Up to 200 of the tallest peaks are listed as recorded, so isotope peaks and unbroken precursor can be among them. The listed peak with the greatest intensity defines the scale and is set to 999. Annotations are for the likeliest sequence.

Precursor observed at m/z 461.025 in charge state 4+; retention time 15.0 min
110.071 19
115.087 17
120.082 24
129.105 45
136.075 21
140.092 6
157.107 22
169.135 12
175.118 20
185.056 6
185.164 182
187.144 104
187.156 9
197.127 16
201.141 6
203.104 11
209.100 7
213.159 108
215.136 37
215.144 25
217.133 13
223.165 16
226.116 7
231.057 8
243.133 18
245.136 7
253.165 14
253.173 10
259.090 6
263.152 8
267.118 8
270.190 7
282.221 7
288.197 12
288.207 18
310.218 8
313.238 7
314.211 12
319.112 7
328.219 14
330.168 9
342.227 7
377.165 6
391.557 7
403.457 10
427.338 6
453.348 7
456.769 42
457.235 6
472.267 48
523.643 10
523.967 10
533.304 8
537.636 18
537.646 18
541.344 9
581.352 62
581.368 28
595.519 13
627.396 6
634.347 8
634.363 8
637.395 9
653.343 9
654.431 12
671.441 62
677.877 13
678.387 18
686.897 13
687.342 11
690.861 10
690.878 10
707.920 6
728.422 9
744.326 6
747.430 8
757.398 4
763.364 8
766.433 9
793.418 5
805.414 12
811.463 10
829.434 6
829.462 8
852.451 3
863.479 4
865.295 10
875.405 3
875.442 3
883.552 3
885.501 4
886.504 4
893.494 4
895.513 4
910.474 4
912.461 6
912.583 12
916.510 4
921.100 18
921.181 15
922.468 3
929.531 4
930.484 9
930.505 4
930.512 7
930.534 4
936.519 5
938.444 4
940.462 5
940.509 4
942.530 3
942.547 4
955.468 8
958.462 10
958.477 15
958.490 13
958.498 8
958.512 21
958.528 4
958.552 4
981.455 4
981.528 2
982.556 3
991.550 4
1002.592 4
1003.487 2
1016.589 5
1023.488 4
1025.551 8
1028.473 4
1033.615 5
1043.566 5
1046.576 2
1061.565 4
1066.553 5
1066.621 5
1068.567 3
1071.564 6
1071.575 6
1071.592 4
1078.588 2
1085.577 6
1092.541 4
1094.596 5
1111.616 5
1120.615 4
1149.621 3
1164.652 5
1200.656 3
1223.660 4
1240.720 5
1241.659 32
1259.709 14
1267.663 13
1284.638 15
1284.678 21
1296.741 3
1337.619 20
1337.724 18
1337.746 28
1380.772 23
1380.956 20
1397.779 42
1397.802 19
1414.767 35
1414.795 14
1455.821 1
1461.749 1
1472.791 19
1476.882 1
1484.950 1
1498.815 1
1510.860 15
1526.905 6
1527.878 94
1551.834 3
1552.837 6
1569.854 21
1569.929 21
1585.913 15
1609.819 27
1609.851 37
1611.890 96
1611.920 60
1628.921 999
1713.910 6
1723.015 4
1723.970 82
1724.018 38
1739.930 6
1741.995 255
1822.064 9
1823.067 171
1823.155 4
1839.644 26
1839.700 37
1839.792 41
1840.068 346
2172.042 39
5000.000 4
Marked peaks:
| m/z | ion |
|---|---|
| 175.118 | y1 +R |
| 288.207 | y2 +L |
| 671.441 | y5 +ARR |
| 391.557 | y9^3 |
| 1414.795 | y11 +LE |
| 472.267 | y11^3 |
| 1527.878 | y12 +L |
| 1628.921 | y13 +T |
| 1741.995 | y14 +L |
| 581.352 | y14^3 |
| 213.159 | b2 +VL |
| 314.211 | b3 +T |
| 885.501 | b8 |
| 1241.659 | b11 +REA |
| 1397.779 | b12 +R |
| 157.107 | y1-H2O |
| 270.190 | y2-H2O |
| 654.431 | y5-NH3 |
| 1284.678 | y10-NH3 |
| 1510.860 | y12-NH3 |
| 1611.890 | y13-NH3 |
| 1723.970 | y14-H2O |
| 1223.660 | b11-H2O |
| 1380.772 | b12-NH3 |
| 690.878 | b12-NH3^2 |
| 185.164 | a2 |
| 456.769 | parent-NH3^4 |
| 187.144 | internal LT-CO |
| 197.127 | internal LT-H2O |
| 215.136 | internal LT |
| 243.133 | internal LE |
| 310.218 | internal LTL-H2O |
| 328.219 | internal LTL |
| 330.168 | internal LES |
| 886.504 | b8 iso1 |
Peptide call: VLTLLESEREARRLR
Estimated confidence: confident
Close rivals: n/a
Chemical formula: C78H141N27O24
Theoretical neutral mass: 1840.0643 Da
Explained intensity: 53%
Bond coverage: 11 of 14
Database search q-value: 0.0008
Source protein: Small ribosomal subunit protein eS28 (RPS28, P62857)
Residues: 55-69
Measured neutral mass: 1840.071 Da
Order not fixed by the main ion series: L5-E6, S7-E8, R9-E10

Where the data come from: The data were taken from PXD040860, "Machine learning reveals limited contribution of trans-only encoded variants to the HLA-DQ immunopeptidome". The origin of the sample is Homo sapiens. Sample conditions: run type: fraction series; strain: IHW09100; material: HLA-homozygous B lymphoblastoid cells; medium: RPMI with 15% fetal bovine serum and sodium pyruvate; extract: HLA-DQ-bound peptides (SPVL3 antibody affinity eluate); fraction: RP-HPLC fraction 21. Enzyme: none (no digestion step). Acquisition was done on TripleTOF 5600.